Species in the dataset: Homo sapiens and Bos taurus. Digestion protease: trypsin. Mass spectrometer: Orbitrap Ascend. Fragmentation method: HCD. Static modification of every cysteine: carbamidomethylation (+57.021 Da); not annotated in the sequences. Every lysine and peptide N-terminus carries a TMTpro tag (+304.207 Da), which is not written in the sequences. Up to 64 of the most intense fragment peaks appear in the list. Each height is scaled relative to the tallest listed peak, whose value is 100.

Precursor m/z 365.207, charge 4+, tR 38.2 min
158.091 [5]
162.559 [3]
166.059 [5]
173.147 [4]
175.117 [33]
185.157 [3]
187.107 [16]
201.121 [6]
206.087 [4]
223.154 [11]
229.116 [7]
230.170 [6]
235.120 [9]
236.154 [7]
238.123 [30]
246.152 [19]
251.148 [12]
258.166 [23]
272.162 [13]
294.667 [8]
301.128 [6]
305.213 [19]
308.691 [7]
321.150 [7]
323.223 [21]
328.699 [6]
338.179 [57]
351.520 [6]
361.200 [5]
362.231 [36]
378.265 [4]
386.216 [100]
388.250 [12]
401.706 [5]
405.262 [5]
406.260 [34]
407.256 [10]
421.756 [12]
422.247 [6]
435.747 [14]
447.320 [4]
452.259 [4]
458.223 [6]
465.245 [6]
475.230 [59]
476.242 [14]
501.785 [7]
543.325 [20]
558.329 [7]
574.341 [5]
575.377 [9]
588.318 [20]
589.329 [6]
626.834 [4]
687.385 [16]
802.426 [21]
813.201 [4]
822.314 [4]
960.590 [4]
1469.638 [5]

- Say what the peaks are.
  y1 at 175.12; y2 at 338.18; y3 at 475.23; y3^2 at 238.12; y4 at 588.32; y4^2 at 294.67; y5 at 687.39; y6 at 802.43; y6^2 at 401.71; y8^3 at 351.52; b1 at 406.26; b2 at 543.33; b2^2 at 272.16; b3^2 at 328.70; b4^2 at 386.22; b5^2 at 435.75; y1-NH3 at 158.09; y2-NH3 at 321.15; a1 at 378.27; int. ID-CO at 201.12; int. HI-CO at 223.15; int. ID at 229.12; int. HI at 251.15; int. HY at 301.13; whole tag at 305.21

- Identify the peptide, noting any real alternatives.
  THIDVIHYR
Chance of being right: 0.99